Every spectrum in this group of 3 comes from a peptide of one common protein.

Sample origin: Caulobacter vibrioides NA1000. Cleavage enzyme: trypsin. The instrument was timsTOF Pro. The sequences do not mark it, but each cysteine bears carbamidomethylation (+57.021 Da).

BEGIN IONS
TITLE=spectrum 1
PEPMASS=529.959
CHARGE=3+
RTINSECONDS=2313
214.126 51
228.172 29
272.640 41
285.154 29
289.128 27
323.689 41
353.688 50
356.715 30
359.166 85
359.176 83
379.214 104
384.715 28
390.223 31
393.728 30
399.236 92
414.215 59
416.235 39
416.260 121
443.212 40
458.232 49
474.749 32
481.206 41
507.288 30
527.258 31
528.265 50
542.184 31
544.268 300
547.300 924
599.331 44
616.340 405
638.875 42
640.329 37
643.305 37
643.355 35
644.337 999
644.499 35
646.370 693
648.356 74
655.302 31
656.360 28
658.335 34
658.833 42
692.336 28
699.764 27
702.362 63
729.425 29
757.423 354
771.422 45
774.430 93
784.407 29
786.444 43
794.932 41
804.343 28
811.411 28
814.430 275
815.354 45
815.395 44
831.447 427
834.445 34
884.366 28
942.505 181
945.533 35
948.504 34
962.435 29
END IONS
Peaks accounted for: {"416.260": "y3", "547.300": "y4", "646.370": "y5", "323.689": "y5++", "774.430": "y6", "831.447": "y7", "416.235": "y7++", "359.166": "b3", "458.232": "b4", "644.337": "b6", "757.423": "b7", "379.214": "b7++", "814.430": "b8", "942.505": "b9", "399.236": "y3-NH3", "527.258": "b5-H2O", "616.340": "a6", "729.425": "a7", "786.444": "a8", "285.154": "int GQV", "359.176": "int QVM"}
Proposed peptide: SRDVSVLGQVMQLR (prob. 99%)

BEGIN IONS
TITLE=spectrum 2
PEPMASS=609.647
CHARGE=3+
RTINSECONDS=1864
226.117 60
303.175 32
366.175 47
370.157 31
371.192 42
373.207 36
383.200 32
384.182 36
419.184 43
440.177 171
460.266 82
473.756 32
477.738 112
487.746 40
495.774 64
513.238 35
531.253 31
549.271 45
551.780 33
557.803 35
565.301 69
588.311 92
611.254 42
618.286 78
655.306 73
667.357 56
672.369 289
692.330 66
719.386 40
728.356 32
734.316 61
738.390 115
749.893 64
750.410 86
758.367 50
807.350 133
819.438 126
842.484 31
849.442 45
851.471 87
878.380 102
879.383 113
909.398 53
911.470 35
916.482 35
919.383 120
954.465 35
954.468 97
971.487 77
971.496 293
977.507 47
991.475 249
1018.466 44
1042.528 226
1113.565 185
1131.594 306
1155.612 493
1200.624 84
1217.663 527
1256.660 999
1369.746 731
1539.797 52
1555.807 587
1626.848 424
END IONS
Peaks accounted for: {"460.266": "y3", "373.207": "y6++", "971.487": "y8", "1042.528": "y9", "1155.612": "y10", "1256.660": "y11", "1369.746": "y12", "749.893": "y13++", "1555.807": "y14", "1626.848": "y15", "849.442": "y16++", "954.465": "y8-NH3", "477.738": "y8-NH3++", "440.177": "b5-H2O", "371.192": "int AGEL"}
Proposed peptide: EAAGELTIAPEAVDRER (prob. 99%)

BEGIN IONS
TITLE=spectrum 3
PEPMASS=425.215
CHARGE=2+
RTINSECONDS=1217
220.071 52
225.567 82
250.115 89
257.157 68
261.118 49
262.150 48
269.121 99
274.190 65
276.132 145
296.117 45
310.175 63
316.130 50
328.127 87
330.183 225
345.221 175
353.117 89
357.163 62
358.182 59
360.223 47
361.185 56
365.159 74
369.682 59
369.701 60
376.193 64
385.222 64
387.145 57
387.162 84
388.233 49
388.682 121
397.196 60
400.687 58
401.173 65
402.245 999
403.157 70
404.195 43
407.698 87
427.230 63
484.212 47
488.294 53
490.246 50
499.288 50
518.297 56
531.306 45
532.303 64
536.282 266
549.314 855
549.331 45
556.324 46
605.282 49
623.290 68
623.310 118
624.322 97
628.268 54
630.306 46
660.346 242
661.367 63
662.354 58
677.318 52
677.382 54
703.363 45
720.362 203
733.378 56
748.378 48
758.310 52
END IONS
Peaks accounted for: {"274.190": "y2", "345.221": "y3", "402.245": "y4", "549.314": "y5", "677.382": "y6", "257.157": "y2-NH3", "385.222": "y4-NH3", "660.346": "y6-NH3", "276.132": "int FGA", "404.195": "int QFGA"}
Proposed peptide: GDQFGAVR (prob. 99%)

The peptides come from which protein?
Peptidase, M16 family (CCNA_02721, A0A0H3CCX1).

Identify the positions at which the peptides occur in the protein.
EAAGELTIAPEAVDRER (185-201), GDQFGAVR (377-384), SRDVSVLGQVMQLR (817-830).

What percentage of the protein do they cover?
39 of 976 residues covered (4%).